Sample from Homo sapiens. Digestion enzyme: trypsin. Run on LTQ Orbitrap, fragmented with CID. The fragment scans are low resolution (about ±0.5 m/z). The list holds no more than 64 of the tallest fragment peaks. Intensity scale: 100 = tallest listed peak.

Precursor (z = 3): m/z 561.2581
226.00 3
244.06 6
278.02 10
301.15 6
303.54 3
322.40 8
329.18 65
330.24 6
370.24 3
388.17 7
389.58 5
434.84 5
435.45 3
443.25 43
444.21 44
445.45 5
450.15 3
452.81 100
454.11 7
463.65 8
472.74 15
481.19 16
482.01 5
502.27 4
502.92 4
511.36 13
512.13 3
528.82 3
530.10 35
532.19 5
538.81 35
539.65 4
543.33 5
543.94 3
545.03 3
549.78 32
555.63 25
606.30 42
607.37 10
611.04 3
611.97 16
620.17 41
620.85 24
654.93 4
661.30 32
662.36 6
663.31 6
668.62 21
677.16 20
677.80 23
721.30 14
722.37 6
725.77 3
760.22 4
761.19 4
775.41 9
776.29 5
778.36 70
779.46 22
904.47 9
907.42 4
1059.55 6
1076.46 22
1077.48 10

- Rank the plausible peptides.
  {"[TMT6plex]-ASGSENEGDYNPGR": "99%"}

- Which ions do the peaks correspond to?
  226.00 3 n/a
244.06 6 n/a
278.02 10 n/a
301.15 6 b1
303.54 3 n/a
322.40 8 n/a
329.18 65 y3
330.24 6 n/a
370.24 3 b2-H2O
388.17 7 n/a
389.58 5 y7++
434.84 5 n/a
435.45 3 n/a
443.25 43 y4
444.21 44 n/a
445.45 5 n/a
450.15 3 n/a
452.81 100 b7++
454.11 7 y8++
463.65 8 n/a
472.74 15 n/a
481.19 16 b8++
482.01 5 n/a
502.27 4 n/a
502.92 4 n/a
511.36 13 y9++
512.13 3 n/a
528.82 3 n/a
530.10 35 n/a
532.19 5 b4
538.81 35 b9++
539.65 4 n/a
543.33 5 n/a
543.94 3 n/a
545.03 3 n/a
549.78 32 n/a
555.63 25 p-H2O+++
606.30 42 y5
607.37 10 y5 M+1
611.04 3 n/a
611.97 16 n/a
620.17 41 b10++
620.85 24 n/a
654.93 4 n/a
661.30 32 b5
662.36 6 b5 M+1
663.31 6 n/a
668.62 21 n/a
677.16 20 b11++
677.80 23 n/a
721.30 14 y6
722.37 6 y6 M+1
725.77 3 b12++
760.22 4 n/a
761.19 4 n/a
775.41 9 b6
776.29 5 b6 M+1
778.36 70 y7
779.46 22 y7 M+1
904.47 9 b7
907.42 4 y8
1059.55 6 n/a
1076.46 22 b9
1077.48 10 b9 M+1

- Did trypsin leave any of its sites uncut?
  The peptide contains none.